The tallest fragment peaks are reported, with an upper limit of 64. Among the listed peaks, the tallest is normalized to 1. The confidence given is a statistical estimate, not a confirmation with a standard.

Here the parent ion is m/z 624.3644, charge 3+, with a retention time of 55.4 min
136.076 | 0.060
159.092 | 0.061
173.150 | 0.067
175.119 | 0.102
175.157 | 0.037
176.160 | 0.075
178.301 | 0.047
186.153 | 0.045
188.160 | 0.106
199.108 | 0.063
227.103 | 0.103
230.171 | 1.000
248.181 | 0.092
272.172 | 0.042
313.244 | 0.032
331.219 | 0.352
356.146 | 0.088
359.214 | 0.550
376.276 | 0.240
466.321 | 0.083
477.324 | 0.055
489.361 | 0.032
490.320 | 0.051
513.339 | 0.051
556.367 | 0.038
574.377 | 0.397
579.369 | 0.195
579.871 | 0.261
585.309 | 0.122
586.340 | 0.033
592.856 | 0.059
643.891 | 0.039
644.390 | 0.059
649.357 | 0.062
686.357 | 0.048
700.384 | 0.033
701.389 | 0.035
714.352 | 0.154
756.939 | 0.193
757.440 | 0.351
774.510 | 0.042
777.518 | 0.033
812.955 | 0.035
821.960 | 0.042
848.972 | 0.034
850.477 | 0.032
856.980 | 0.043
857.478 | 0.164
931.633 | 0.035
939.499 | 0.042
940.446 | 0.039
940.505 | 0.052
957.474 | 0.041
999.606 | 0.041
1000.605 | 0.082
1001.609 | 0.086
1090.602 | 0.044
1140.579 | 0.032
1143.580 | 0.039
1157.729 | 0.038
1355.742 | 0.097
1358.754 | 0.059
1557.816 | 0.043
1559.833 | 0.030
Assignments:
376.276: y1 +K[TMT6plex]
477.324: y2 +T
574.377: y3 +P
931.633: y4 +K[TMT6plex]
466.321: y4++
1157.729: y6 +PE
579.369: y6++
643.891: y7++ +E
756.939: y9++ +PE
359.214: b1 +[TMT6plex]-E
585.309: b3 +PE
714.352: b4 +E
940.446: b6 +PE
649.357: b7++ +K[TMT6plex]
556.367: y3-H2O
331.219: a1
686.357: a4
356.146: internal PEE
939.499: internal PEEPEK[TMT6plex]
230.171: intact tag
579.871: y6++ isotope
644.390: y7++ isotope
757.440: y9++ isotope
Sequences that fit:
* [TMT6plex]-EPEEPEK[TMT6plex]PTK[TMT6plex] (99%)
Mods: a TMT 6/10/11-plex tag on the N-terminus, a TMT 6/10/11-plex tag on K7 and a TMT 6/10/11-plex tag on K10 | Chemical formula: C75[13C]12H142N15[15N]3O26 | Theoretical neutral mass: 1870.0656 Da | Intensity explained: 66% | Bonds covered: 7 of 9 | Taxon: Mus musculus | Neutral mass: 1870.071 Da

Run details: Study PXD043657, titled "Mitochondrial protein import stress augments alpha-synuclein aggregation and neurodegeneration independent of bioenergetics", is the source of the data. Species of origin: Mus musculus. Sample details: material: spinal cord, Triton X-100 insoluble fraction; extract: 0.5% Triton X-100 insoluble fraction. Protein cleavage by trypsin. Which instrument? Orbitrap Fusion Lumos.